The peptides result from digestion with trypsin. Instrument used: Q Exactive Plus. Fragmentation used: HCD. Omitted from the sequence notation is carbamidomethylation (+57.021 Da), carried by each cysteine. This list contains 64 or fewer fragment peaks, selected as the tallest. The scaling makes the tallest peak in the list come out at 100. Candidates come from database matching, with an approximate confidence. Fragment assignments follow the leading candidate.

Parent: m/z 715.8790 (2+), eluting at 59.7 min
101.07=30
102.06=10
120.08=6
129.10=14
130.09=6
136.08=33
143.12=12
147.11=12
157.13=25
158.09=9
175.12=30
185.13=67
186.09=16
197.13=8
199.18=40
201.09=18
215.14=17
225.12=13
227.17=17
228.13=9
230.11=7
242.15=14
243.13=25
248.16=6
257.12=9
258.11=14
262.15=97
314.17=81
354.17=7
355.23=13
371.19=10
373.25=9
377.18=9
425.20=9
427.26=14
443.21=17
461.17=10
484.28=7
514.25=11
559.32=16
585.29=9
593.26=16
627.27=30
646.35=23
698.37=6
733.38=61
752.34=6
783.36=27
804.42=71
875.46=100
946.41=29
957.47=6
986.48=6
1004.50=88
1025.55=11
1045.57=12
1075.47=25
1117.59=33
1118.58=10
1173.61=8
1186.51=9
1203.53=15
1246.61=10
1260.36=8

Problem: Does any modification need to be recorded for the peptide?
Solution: Nope.

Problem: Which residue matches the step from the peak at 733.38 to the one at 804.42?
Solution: The spacing comes out at 71.04. That corresponds to alanine (A), residue mass 71.04.

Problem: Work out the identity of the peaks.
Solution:
102.06  immonium E
157.13  a(2)
158.09  y(1)-NH3
175.12  y(1)
185.13  b(2)
201.09  int AE
215.14  int EL-CO
225.12  int EL-H2O
230.11  int AAS
243.13  int EL
314.17  b(3)
373.25  y(3)
427.26  b(4)
443.21  int AELE
559.32  y(5)
646.35  y(6)
698.37  b(7)
733.38  y(7)
804.42  y(8)
875.46  y(9)
1004.50  y(10)
1117.59  y(11)

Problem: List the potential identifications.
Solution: LAELEAASSGEVVR (99%)